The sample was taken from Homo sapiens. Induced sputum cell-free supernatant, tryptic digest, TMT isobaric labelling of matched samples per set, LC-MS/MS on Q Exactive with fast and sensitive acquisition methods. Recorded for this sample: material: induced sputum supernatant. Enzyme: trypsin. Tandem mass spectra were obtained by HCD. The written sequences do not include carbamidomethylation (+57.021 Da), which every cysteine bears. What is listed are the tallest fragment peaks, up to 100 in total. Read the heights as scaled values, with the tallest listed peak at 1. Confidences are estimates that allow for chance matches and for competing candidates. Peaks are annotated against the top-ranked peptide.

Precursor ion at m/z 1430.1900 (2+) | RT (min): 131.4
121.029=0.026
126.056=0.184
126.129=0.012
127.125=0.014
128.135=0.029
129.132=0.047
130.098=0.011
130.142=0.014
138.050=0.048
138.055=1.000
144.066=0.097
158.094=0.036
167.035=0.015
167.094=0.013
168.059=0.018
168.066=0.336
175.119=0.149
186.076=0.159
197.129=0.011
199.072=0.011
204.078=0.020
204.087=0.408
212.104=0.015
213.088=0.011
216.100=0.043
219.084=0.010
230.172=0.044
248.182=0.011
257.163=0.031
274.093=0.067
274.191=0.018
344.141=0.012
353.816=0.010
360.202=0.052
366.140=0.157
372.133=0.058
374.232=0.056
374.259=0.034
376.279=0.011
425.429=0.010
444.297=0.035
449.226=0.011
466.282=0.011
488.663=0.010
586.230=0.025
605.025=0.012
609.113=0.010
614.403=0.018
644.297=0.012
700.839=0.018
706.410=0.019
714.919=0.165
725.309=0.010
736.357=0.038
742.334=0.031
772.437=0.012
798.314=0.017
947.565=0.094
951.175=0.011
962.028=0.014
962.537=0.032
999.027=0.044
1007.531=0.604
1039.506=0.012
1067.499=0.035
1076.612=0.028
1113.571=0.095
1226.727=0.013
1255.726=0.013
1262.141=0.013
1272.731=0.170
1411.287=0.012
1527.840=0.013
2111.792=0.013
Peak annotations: {"y(1)-NH3": 158.094, "y(1)": 175.119, "b(2)-NH3": 199.072, "b(2)": 216.100, "y(2)-NH3": 257.163, "y(2)": 274.191, "internal PNC": 372.133, "y(4)": 444.297, "internal PNCVD": 586.230, "y(6)": 614.403, "y(13)-NH3++": 706.410, "y(13)++": 714.919, "internal PNCVDR": 742.334, "y(14)++": 772.437, "y(9)": 947.565, "y(18)-NH3++": 999.027, "y(18)++": 1007.531, "y(10)": 1076.612, "y(20)++": 1113.571, "y(12)-NH3": 1255.726, "y(12)": 1272.731}
Suggested sequence: SQQSSDPDPNCVDRPVEGYLAVAVVR selected as M+1 [85%]
Molecular formula: C120H192N36O43S | Share of listed intensity explained: 34% | From protein: Lactotransferrin (LTF, P02788) | Neutral mass: 2858.365 Da (M+1 peak) | Residues whose order the peaks leave open: S1-Q2, Q3-D6, P7-D8, P9-V12, P15-V16, G18-L20, A21-V22, A23-V24